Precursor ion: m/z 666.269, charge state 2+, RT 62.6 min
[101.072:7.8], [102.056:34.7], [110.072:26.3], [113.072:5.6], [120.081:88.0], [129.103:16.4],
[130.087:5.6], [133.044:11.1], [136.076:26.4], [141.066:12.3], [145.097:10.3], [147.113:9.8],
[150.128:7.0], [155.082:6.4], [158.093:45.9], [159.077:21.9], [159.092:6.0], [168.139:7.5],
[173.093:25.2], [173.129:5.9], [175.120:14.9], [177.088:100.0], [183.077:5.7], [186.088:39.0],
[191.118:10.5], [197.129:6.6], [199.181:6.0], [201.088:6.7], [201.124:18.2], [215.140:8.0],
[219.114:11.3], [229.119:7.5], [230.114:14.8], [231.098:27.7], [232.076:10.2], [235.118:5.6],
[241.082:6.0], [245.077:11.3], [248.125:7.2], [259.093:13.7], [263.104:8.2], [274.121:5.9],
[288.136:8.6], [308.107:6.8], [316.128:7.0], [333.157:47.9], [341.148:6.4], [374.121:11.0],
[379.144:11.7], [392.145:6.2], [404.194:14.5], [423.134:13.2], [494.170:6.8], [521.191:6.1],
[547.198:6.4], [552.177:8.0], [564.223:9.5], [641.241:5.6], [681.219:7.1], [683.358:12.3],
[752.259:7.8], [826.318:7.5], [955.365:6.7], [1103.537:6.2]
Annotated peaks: 177.088 = y2 +TG; 248.125 = y3 +A; 186.088 = b2 +NA; 333.157 = b3 +F; 404.194 = b4 +A; 564.223 = b5 +C[Carbamidomethyl]; 826.318 = b7 +FD; 955.365 = b8 +E; 159.077 = y2-H2O; 230.114 = y3-H2O; 316.128 = b3-NH3; 547.198 = b5-NH3; 158.093 = a2; 145.097 = int(AT-CO); 155.082 = int(AT-H2O); 173.093 = int(AT); 183.077 = int(EA-H2O); 191.118 = int(AF-CO); 201.088 = int(EA); 219.114 = int(AF); 231.098 = int(EE-CO); 232.076 = int(AC[Carbamidomethyl]); 241.082 = int(EE-H2O); 245.077 = int(DE); 259.093 = int(EE); 263.104 = int(FD); 308.107 = int(C[Carbamidomethyl]F); 374.121 = int(DEE); 379.144 = int(FAC[Carbamidomethyl]); 392.145 = int(FDE); 423.134 = int(C[Carbamidomethyl]FD); 494.170 = int(AC[Carbamidomethyl]FD); 521.191 = int(FDEE); 552.177 = int(C[Carbamidomethyl]FDE); 102.056 = Imm-E; 120.081 = Imm-F; 133.044 = Imm-C(cam)
Candidate sequences: {"NAFAC[Carbamidomethyl]FDEEATG": "99%"}
Modifications: carbamidomethylation on C5; Elemental formula: C56H78N14O22S; Backbone bonds with an ion: 8 of 11; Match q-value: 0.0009; Precursor neutral mass: 1330.523 Da; Specificity: one end was not made by the enzyme; Stretches of unproven order: N1-A2, F6-D7, T11-G12

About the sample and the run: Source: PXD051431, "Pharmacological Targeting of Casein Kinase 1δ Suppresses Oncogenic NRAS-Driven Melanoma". The biological source of the sample is Homo sapiens. Recorded for this sample: strain: SK-MEL-103; material: cells; treatment: bait: FLAG-S-NRAS Q61R; extract: tandem affinity purification (anti-FLAG then S-protein). Protein digestion was performed with trypsin. Data were collected with HCD fragmentation on Q Exactive.